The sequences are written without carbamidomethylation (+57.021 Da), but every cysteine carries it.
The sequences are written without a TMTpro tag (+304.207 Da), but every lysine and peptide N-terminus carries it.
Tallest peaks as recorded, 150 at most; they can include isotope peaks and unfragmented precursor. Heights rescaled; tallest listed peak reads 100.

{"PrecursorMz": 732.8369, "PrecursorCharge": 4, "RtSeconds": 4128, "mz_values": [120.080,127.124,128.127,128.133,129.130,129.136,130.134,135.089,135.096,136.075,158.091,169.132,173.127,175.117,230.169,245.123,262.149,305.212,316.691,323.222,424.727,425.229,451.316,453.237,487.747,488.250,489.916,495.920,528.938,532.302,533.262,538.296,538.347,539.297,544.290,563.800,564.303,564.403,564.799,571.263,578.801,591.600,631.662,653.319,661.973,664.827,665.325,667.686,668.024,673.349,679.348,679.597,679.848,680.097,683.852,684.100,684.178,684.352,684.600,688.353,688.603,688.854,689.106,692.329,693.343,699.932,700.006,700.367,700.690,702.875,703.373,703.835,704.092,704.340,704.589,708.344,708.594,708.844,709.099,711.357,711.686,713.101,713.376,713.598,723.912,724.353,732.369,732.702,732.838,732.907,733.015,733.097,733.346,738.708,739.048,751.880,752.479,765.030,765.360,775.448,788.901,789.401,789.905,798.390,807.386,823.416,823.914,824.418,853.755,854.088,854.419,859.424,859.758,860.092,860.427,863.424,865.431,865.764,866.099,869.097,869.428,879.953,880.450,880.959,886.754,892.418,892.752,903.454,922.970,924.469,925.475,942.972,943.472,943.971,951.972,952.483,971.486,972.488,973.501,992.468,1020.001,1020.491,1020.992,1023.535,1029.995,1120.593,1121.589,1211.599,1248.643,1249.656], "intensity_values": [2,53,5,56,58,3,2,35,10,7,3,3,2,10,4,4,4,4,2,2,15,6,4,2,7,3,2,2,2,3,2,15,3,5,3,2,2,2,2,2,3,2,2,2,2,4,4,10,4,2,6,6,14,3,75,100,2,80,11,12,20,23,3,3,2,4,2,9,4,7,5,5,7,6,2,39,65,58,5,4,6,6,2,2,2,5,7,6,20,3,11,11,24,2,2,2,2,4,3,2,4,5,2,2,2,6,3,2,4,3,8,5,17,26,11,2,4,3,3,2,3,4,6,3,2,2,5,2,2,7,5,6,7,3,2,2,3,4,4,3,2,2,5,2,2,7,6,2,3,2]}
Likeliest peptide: GNRTDGS(+79.97)IS(+79.97)GDRQPVTVADYISR - 98%
Modifications: phosphorylation on S7 and phosphorylation on S9
Formula: C109[13C]7H193N35[15N]2O47P2
Backbone bonds with an ion: 15 of 22
Measured neutral mass: 2927.318 Da
Order taken from the database: G1-R3, T4-D5, S7-S9, G10-D11, Y20-I21
Fragment assignments: 175.117 y1, 262.149 y2, 538.296 y4, 653.319 y5, 724.353 y6, 823.416 y7, 924.469 y8, 1023.535 y9, 1120.593 y10, 1248.643 y11, 702.875 y12++, 788.901 y14++, 316.691 b3++, 424.727 b5++, 453.237 b6++, 158.091 y1-NH3, 245.123 y2-NH3, 751.880 y13-NH3++, 879.953 y16-H3PO4++, 487.747 b7-H3PO4++, 544.290 b8-H3PO4++, 708.344 prec-H3PO4++++, 732.838 prec++++, 136.075 immonium Y, 305.212 tag ion, 127.124 reporter ion, 128.127 reporter ion, 128.133 reporter ion, 129.130 reporter ion, 129.136 reporter ion, 130.134 reporter ion, 425.229 b5++ isotope, 488.250 b7-H3PO4++ isotope, 539.297 y4 isotope, 703.373 y12++ isotope, 708.594 prec-H3PO4++++ isotope, 708.844 prec-H3PO4++++ 2nd isotope, 709.099 prec-H3PO4++++ 3rd isotope, 789.401 y14++ isotope, 789.905 y14++ 2nd isotope, 824.418 y7 isotope, 880.450 y16-H3PO4++ isotope, 880.959 y16-H3PO4++ 2nd isotope, 925.475 y8 isotope, 1121.589 y10 isotope, 1249.656 y11 isotope

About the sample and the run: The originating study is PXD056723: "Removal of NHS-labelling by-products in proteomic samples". Organisms in this study: Homo sapiens and Bos taurus. The sample: strain: Expi293; material: cell line tryptic peptides; treatment: pooled quench conditions; extract: phosphopeptide enriched (Zr IMAC); pooled channels: Tris, hydroxylamine, methylamine quench. Enzyme used for proteolysis: trypsin. Instrument used: Orbitrap Ascend. Fragmentation used: HCD.